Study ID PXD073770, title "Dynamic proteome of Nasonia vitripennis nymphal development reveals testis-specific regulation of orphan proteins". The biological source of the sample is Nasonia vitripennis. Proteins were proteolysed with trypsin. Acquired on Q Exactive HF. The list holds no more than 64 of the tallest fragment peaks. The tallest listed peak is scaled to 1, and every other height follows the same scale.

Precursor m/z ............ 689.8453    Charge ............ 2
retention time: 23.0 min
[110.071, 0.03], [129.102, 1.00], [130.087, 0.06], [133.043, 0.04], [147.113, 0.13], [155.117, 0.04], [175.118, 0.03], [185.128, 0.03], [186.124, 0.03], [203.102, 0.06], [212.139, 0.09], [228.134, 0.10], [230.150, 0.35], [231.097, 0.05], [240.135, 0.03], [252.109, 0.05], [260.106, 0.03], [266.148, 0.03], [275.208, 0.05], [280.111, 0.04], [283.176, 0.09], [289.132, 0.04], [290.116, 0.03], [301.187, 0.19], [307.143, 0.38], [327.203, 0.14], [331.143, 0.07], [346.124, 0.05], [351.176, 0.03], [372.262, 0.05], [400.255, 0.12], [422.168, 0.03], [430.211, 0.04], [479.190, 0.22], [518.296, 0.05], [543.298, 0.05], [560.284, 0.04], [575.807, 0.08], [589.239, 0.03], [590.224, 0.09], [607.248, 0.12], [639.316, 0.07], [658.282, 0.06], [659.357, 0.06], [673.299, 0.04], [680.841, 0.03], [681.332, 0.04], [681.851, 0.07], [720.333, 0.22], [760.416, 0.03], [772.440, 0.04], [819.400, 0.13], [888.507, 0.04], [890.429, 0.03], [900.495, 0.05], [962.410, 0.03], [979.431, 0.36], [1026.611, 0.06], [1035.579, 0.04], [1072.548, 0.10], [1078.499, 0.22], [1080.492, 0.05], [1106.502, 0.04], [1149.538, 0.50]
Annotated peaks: y1 +K at 147.113, y2 +C(+57.02) at 307.143, y3 +D at 422.168, y4 +G at 479.190, y5 +Q at 607.248, y6 +L at 720.333, y7 +V at 819.400, y8 +C(+57.02) at 979.431, y9 +V at 1078.499, y10 +A at 1149.538, y11++ +K at 639.316, b2 +TK at 230.150, b3 +A at 301.187, b4 +V at 400.255, b5 +C(+57.02) at 560.284, b6 +V at 659.357, b7 +L at 772.440, b8 +Q at 900.495, b10 +GD at 1072.548, y1-H2O at 129.102, y1-NH3 at 130.087, y2-H2O at 289.132, y2-NH3 at 290.116, y5-H2O at 589.239, y5-NH3 at 590.224, y8-NH3 at 962.410, b2-H2O at 212.139, b3-H2O at 283.176, a4 at 372.262, precursor-H2O++ at 680.841, precursor-NH3++ at 681.332, internal VC(+57.02) at 260.106, internal AVC(+57.02) at 331.143, internal AVC(+57.02)V at 430.211, imm. C(cam) at 133.043
Peptide call: TKAVC(+57.02)VLQGDC(+57.02)K
Match confidence: confident, 99%
Close rivals: none close
Modified residues: carbamidomethylation on C5 and carbamidomethylation on C11 | Calculated mass: 1377.6745 Da | Matched intensity: 78% | Cleavages seen: 11 of 11 | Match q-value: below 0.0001 | Protein match: Superoxide dismutase [Cu-Zn] (100116946, A0A7M7GD77) | Observed mass: 1377.676 Da